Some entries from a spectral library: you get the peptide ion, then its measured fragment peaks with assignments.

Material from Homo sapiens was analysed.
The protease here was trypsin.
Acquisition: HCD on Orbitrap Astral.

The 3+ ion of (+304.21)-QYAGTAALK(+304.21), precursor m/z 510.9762
110.071 4
120.081 3
136.075 22 imm(Y)
141.066 8 int GT-H2O
152.147 2
157.133 6
159.076 3 int GT
175.120 4
184.107 9
212.103 8
230.169 8
233.185 4
244.128 3 int TAA
282.703 2 y2 2+
298.170 3
298.670 6
301.183 3
301.654 3
305.214 4 intact tag
312.138 2
312.164 3
328.131 2
330.197 2
330.630 3
334.190 38
351.200 4
359.242 2
362.703 3
388.289 4
389.244 3
390.221 4
390.258 3
399.225 5
404.218 42
405.213 3
405.277 8 a1
413.224 6
417.224 2
418.298 3
420.240 3
425.742 10
430.729 3
433.271 37 b1
434.293 2 y1-NH3
439.737 11
450.242 5
450.314 3
451.319 100 y1
471.455 3
484.264 5
495.651 4
501.238 2
503.751 2
535.297 3
548.684 4
564.402 46 y2
568.343 3 a2
571.704 2
580.361 2
590.374 2
596.333 48 b2
605.807 2
608.652 7
617.008 2
635.438 20 y3
637.285 4
637.353 3
639.817 8
651.354 2
660.028 8
667.376 16 b3
672.330 2
673.859 2
685.870 5
695.357 2
696.397 2 a4
697.476 2
698.369 2
706.475 2 y4
724.391 20 b4
781.422 4
801.478 2
806.424 4
807.429 26 b5-H2O
824.435 3
825.447 8 b5
846.533 3 y6-H2O
848.526 2
856.500 2
859.436 3
859.521 4
864.529 4
865.532 8
866.554 2
887.508 3
889.521 2
896.478 8 b6
949.520 2
967.512 6 b7
1048.550 2
Match confidence: 99%

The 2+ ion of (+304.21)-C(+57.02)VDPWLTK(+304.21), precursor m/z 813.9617
110.071 29
159.091 11 imm(W)
187.073 13
221.129 10
230.170 21
232.177 13
238.082 7
244.165 7
245.151 11
270.144 7
279.107 7
284.142 16
293.122 12
303.112 7
305.215 24 intact tag
316.207 16
319.106 7
326.207 10
341.190 7
353.146 12
388.289 11
393.251 7
394.243 8
395.190 7
412.196 12
425.238 10
450.314 9
451.321 28 y1
456.245 7
460.272 9
464.252 12
465.248 11 b1
478.231 10
482.298 8
487.166 8
505.285 14
506.803 7
508.339 8
515.309 15
552.368 32 y2
555.619 15
557.825 23
558.336 20
561.219 10
564.311 23 b2
570.319 7
580.301 16
600.862 9
607.357 16
614.292 29
620.907 10
621.432 8
629.373 9
643.339 11
662.843 7
679.341 100 b3
682.370 9
695.445 17
729.398 12
743.895 10
749.947 8
759.398 7
775.462 15
776.391 8 b4
790.472 8
791.441 11
793.809 23
802.755 8
821.488 7
843.995 35
847.958 11
869.415 7
873.270 16
880.758 20
897.952 14
917.456 14
947.516 7
948.581 56 y5
953.376 8
955.388 9
972.196 14
979.988 11
981.487 14
1022.510 16
1053.537 14
1063.601 15 y6
1073.589 9
1133.458 7
1165.608 8
1174.920 15
1196.567 10
1201.685 7
1271.678 10
1307.714 8
1316.694 8
1465.798 10
1466.773 8
1470.789 11
1473.119 8
1503.840 8
Match confidence: 98%